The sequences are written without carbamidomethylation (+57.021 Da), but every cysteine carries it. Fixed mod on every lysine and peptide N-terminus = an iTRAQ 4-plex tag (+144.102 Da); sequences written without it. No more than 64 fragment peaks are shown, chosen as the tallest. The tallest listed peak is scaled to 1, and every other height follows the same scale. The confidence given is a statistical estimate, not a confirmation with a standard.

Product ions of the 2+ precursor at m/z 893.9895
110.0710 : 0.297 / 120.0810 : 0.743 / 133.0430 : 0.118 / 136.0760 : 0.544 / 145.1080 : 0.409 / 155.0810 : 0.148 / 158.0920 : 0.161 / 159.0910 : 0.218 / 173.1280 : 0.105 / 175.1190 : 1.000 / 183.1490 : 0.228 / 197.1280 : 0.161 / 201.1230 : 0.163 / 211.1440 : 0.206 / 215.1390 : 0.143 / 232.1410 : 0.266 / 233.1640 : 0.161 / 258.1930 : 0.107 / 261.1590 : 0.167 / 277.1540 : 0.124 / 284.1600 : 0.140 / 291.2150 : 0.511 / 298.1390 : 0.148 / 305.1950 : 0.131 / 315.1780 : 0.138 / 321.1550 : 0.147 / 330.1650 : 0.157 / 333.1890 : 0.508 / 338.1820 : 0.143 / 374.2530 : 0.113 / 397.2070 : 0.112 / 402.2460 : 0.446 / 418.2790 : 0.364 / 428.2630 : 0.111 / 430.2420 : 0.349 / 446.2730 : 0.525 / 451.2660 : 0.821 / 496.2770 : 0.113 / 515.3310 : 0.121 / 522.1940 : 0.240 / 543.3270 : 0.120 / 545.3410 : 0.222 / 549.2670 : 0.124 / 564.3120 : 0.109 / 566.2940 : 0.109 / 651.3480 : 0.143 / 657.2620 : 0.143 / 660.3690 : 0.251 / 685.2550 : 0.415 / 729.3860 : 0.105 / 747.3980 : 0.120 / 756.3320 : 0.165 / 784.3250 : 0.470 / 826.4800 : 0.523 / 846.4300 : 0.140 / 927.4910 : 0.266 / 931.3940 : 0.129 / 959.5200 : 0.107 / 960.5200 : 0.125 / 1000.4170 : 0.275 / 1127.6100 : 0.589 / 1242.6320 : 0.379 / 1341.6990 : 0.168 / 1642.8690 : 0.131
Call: STLVN(deam)SLFLTDLYR - 99%
PTMs: deamidation on N5; Formula: C79[13C]3H131N18[15N]O25; Mass error: +0.6 ppm; Explained intensity: 60%; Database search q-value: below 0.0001; Protein match: Septin-4 (Septin4, P28661); Protein positions: 158-171; Organism: Mus musculus; Order taken from the database: F8-T10
Fragment annotation: {"175.1190": "y1", "338.1820": "y2", "451.2660": "y3", "566.2940": "y4", "927.4910": "y7", "1127.6100": "y9", "564.3120": "y9^2", "1242.6320": "y10", "1341.6990": "y11", "232.1410": "b1", "333.1890": "b2", "446.2730": "b3", "545.3410": "b4", "660.3690": "b5", "747.3980": "b6", "158.0920": "y1-NH3", "321.1550": "y2-NH3", "549.2670": "y4-NH3", "315.1780": "b2-H2O", "428.2630": "b3-H2O", "729.3860": "b6-H2O", "305.1950": "a2", "418.2790": "a3", "173.1280": "internal SL-CO", "197.1280": "internal TL-H2O", "201.1230": "internal SL", "215.1390": "internal TL", "233.1640": "internal LF-CO", "261.1590": "internal LF", "277.1540": "internal LY", "330.1650": "internal LTD", "120.0810": "immonium F", "136.0760": "immonium Y", "145.1080": "tag ion"}

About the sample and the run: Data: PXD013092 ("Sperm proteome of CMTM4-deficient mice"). The origin of the sample is Mus musculus. Recorded for this sample: material: sperm; itraq mix: Cmtm4 knockout and wild type. Proteolysis was carried out with trypsin. Instrument for these spectra: Q Exactive.